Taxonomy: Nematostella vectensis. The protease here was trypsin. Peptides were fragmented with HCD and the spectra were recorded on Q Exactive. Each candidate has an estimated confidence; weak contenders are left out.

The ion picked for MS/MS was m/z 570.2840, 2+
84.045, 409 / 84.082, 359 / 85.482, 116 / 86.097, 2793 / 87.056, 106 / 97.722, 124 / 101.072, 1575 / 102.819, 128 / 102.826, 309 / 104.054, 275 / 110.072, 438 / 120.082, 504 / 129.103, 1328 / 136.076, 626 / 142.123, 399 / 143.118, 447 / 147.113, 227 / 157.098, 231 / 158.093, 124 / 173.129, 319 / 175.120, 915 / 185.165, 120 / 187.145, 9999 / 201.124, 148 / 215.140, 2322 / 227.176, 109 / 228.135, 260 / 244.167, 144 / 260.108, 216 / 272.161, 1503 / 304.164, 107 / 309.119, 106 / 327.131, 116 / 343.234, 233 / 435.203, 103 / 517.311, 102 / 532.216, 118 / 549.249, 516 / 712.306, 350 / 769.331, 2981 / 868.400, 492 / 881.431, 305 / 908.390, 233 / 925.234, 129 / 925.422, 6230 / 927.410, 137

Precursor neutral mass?
The expression (m/z − 1.00728) × 2 evaluates to 1138.553 Da.

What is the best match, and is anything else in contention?
TIGVGYNMER (prob. 0.99)

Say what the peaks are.
mz,ion
84.045,E-18 immonium
86.097,L/I immonium
87.056,N immonium
104.054,M immonium
129.103,internal GV-28
136.076,Y immonium
157.098,internal GV
158.093,y1-17
175.120,y1
187.145,a2
215.140,b2
244.167,a3
272.161,b3
304.164,y2
435.203,y3
532.216,y4-17
549.249,y4
712.306,y5
769.331,y6
868.400,y7
908.390,y8-17
925.422,y8

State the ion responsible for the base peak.
Ion: a2. m/z: 187.145. Corresponds to the first 2 residues (TI), charge 1+, minus CO.

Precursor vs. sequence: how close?
The calculated m/z comes out at 570.2793, for an error of +8.2 ppm.